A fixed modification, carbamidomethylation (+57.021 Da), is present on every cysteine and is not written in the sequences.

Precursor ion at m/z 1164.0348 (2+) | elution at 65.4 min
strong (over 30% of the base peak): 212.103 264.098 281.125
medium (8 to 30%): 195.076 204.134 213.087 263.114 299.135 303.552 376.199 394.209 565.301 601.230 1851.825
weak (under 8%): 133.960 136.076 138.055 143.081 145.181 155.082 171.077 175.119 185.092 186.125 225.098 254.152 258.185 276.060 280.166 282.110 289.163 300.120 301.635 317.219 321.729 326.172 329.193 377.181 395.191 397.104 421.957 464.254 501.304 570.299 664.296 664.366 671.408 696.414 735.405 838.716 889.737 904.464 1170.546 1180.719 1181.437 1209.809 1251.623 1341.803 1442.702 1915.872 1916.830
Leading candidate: NPSIPDLCDSGSSFDAVTM(ox)LGK (confidence 90%)
Modified residues: oxidation on M19; Calculated monoisotopic mass: 2326.0457 Da; Mass error: +4.0 ppm; Explained intensity: 54%; Bonds covered: 8 of 21; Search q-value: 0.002; Precursor neutral mass: 2326.055 Da; Order not shown by the fragments: N1-P2, I4-D15, G21-K22
Peak annotations: {"281.125": "b3-H2O", "212.103": "b2", "195.076": "b2-NH3", "394.209": "b4-H2O", "601.230": "int PDLCD", "299.135": "b3", "213.087": "int PD", "565.301": "y5", "204.134": "y2", "326.172": "int IPD", "464.254": "y4", "671.408": "y7-CH4SO", "501.304": "y5-CH4SO", "282.110": "b3-NH3", "395.191": "b4-NH3", "185.092": "int PS", "1251.623": "y13-CH4SO", "664.366": "y6", "317.219": "y3", "735.405": "y7", "186.125": "y2-H2O"}

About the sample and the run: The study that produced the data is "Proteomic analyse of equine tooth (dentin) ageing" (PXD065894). Species: Equus caballus. Experimental condition: material: dentin. Protein digestion was performed with trypsin. Recorded on Q Exactive HF.